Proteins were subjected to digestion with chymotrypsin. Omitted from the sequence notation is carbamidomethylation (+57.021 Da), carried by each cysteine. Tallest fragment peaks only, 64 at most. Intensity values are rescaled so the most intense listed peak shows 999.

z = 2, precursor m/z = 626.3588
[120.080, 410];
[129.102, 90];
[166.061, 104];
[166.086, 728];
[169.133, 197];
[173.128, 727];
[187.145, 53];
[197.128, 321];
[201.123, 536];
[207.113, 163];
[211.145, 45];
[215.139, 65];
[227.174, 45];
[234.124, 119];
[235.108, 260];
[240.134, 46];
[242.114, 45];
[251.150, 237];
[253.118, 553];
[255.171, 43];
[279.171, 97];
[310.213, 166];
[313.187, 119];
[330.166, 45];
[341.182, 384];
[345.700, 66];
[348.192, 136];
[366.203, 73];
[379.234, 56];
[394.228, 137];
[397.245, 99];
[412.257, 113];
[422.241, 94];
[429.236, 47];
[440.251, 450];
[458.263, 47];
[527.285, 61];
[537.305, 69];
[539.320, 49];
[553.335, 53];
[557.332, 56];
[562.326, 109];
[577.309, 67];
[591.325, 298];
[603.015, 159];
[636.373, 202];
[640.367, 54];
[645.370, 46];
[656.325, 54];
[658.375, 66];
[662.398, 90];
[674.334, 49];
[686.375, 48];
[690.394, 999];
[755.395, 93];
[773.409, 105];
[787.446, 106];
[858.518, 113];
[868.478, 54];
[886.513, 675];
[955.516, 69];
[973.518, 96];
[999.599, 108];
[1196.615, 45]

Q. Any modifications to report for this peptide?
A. The answer is no.

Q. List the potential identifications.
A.
1. IHPSGVVPVLSF, probability 0.99

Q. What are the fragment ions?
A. b7 at 690.39 | y1 at 166.09 | int(LS-CO) at 173.13 | b9 at 886.51 | y2 at 253.12 | int(LS) at 201.12 | int(PSGVV) at 440.25 | Imm-F at 120.08 | int(PSGV) at 341.18 | int(VP) at 197.13 | b6 at 591.33 | y2-H2O at 235.11 | b2 at 251.15 | int(VP-CO) at 169.13 | int(PVL) at 310.21 | b8++ at 394.23 | y3-H2O at 348.19 | a9 at 858.52 | y5 at 562.33 | b10 at 999.60 | b8 at 787.45 | int(PVLS) at 397.25 | a7 at 662.40 | y3 at 366.20 | int(PSGVVP) at 537.31 | b7++ at 345.70 | int(PSG) at 242.11